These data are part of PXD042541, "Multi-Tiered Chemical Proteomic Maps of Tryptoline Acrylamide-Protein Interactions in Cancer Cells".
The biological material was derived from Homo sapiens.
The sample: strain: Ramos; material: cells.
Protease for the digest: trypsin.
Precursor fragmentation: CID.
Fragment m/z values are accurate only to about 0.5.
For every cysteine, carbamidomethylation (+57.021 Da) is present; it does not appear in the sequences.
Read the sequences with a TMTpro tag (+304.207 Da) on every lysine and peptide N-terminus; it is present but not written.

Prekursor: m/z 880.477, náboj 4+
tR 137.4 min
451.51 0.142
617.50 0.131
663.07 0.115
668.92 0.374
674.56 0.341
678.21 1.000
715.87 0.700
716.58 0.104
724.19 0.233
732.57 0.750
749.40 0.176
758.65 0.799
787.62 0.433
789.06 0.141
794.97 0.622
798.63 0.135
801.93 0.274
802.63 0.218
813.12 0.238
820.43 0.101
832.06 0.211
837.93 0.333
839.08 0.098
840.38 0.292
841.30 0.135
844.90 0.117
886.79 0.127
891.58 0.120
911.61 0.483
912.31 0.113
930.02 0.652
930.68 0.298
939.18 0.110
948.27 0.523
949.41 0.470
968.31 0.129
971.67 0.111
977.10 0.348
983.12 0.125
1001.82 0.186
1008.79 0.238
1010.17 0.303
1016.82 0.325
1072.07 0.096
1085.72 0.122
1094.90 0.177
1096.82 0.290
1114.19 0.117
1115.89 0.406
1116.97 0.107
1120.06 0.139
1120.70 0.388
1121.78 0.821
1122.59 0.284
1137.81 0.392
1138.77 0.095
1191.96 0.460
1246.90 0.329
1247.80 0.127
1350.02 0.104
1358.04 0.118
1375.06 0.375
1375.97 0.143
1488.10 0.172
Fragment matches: 674.56 -> y6, 787.62 -> y7 +I, 886.79 -> y8 +V, 1001.82 -> y9 +D, 1115.89 -> y10 +N, 1246.90 -> y11 +M, 1375.06 -> y12 +Q, 1488.10 -> y13 +I, 813.12 -> y14++ +H, 1085.72 -> y16++ +KL, 1191.96 -> y18++ +PD, 617.50 -> b3 +ALQ, 732.57 -> b4 +D, 1008.79 -> b6 +FE, 1137.81 -> b7 +E, 1350.02 -> b9 +PD, 948.27 -> b11++ +KL, 1016.82 -> b12++ +H, 758.65 -> b14+++ +IQ, 1116.97 -> y10 M+1, 1138.77 -> b7 M+1, 1247.80 -> y11 M+1, 1375.97 -> y12 M+1
Sequence: ALQDFEEPDKLHIQMNDVITVIEGR
ID confidence: 0.99
Modified residues: only the fixed ones
Chemical formula: C143[13C]14H254N36[15N]4O48S
Intensity explained: 38%
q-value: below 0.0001
Protein: Activated CDC42 kinase 1 (TNK2, Q07912)